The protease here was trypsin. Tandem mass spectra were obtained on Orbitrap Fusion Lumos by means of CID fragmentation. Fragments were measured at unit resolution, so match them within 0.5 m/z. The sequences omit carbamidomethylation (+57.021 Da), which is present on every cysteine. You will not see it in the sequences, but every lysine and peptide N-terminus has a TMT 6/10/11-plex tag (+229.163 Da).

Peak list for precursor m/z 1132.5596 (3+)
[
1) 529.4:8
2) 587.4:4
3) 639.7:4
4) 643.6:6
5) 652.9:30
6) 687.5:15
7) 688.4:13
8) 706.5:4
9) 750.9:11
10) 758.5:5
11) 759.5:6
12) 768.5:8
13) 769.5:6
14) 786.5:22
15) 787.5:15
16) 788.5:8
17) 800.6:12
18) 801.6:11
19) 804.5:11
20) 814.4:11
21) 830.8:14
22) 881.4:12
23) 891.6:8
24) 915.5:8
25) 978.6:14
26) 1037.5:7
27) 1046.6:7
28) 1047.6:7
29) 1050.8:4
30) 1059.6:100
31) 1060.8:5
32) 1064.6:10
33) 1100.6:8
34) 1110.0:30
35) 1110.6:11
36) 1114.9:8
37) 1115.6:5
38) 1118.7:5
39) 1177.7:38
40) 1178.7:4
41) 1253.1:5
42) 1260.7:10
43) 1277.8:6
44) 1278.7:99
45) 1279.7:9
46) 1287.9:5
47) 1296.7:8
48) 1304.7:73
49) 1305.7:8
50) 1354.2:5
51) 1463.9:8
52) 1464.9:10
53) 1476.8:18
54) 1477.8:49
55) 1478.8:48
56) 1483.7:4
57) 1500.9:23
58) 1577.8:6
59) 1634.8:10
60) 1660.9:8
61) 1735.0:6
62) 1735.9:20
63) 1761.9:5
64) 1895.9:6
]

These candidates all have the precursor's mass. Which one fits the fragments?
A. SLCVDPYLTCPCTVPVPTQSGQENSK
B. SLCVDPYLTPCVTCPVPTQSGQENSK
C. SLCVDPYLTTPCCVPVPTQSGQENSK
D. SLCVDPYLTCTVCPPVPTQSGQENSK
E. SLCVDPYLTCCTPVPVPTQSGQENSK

Best fit: B
For the b and y ions, the match counts are 18 for A, 23 for B, 19 for C, 17 for D and 18 for E.

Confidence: 0.99
Peak labels: 652.9 is y(10)++; 706.5 is y(4); 750.9 is y(12)++; 768.5 is b(11)++; 786.5 is b(5)-H2O; 804.5 is b(5); 830.8 is y(13)++; 881.4 is y(14)++; 891.6 is y(6); 978.6 is y(7); 1047.6 is b(7)-NH3; 1050.8 is y(17)-H2O++; 1059.6 is y(17)++; 1064.6 is b(7); 1110.0 is y(18)++; 1177.7 is b(8); 1178.7 is b(8) M+1; 1253.1 is b(20)++; 1260.7 is b(9)-H2O; 1278.7 is b(9); 1279.7 is b(9) M+1; 1296.7 is y(21)++; 1304.7 is y(10); 1305.7 is y(10) M+1; 1354.2 is y(22)++; 1483.7 is y(24)++; 1500.9 is y(12); 1634.8 is b(12); 1660.9 is y(13); 1735.9 is b(13); 1761.9 is y(14); 1895.9 is b(14)